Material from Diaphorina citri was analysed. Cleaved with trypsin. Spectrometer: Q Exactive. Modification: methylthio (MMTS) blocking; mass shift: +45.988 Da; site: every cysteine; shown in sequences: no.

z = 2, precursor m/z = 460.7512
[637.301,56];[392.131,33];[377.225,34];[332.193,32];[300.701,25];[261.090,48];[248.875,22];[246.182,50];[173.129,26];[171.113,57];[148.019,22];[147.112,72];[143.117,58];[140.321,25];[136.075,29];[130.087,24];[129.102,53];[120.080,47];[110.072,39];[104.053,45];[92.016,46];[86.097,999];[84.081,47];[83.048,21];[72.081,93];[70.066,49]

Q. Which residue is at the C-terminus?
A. The residue is lysine (K).

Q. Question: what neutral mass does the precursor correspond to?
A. A neutral mass of 919.488 Da follows from (m/z − 1.00728) × 2.

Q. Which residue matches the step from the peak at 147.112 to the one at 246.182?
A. Gap 99.070: valine (V), residue mass 99.068.

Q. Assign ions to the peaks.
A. immonium V (72.081) | immonium K-NH3 (84.081) | immonium L/I (86.097) | immonium M (104.053) | y1-H2O (129.102) | y1-NH3 (130.087) | a2 (143.117) | y1 (147.112) | b2 (171.113) | y2 (246.182) | ME internal (261.090) | y3 (377.225) | MEM internal (392.131) | y5 (637.301)

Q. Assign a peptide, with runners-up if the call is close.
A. LGLMEMVK
Conf.: 99%
Not ruled out: n/a

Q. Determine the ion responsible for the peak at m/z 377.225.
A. m/z 377.225 is identified as y3, representing the last 3 residues (MVK), charge 1+.

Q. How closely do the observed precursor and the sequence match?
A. Expected m/z 460.7508; deviation +0.8 ppm.

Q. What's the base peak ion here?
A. The ion immonium L/I gives the peak at m/z 86.097; it corresponds to the immonium ion of leucine or isoleucine.

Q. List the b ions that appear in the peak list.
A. b2.